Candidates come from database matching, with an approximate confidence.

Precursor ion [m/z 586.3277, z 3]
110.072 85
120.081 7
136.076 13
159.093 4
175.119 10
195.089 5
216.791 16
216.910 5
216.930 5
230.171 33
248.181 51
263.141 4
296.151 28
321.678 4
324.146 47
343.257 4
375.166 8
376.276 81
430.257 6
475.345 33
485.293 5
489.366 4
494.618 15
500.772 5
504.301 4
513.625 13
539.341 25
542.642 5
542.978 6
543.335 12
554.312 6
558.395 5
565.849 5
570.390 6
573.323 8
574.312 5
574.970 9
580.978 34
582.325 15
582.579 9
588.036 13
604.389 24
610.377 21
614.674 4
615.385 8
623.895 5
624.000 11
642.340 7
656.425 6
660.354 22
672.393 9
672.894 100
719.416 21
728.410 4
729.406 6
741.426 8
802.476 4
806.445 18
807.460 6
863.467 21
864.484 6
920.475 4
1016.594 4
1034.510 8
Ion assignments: 376.276 is y(1) | 539.341 is y(2) | 610.377 is y(3) | 573.323 is b(3) | 660.354 is b(4) | 920.475 is b(6) | 1034.510 is b(7) | 642.340 is b(4)-H2O | 136.076 is imm(Y) | 230.171 is cleaved tag
Putative IDs: {"[+229.1629]-NTQSPYNLAYK[+229.1629]": "99%"}
PTMs: a TMT 6/10/11-plex tag on the N-terminus and a TMT 6/10/11-plex tag on K11
Chemical formula: C74[13C]8H127N17[15N]2O23
Error: +2.9 ppm
Cleavages seen: 7 of 10
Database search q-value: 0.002
Protein's organism: Rattus norvegicus
Precursor neutral mass: 1755.961 Da
Peptide ends: one end was not made by the enzyme
Order not fixed by the main ion series: N1-Q3, P5-Y6

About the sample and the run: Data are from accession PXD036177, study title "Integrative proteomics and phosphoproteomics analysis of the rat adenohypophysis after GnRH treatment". In terms of species, the sample is from Rattus norvegicus. The proteins had been digested by trypsin. Run on Q Exactive HF, fragmented with HCD.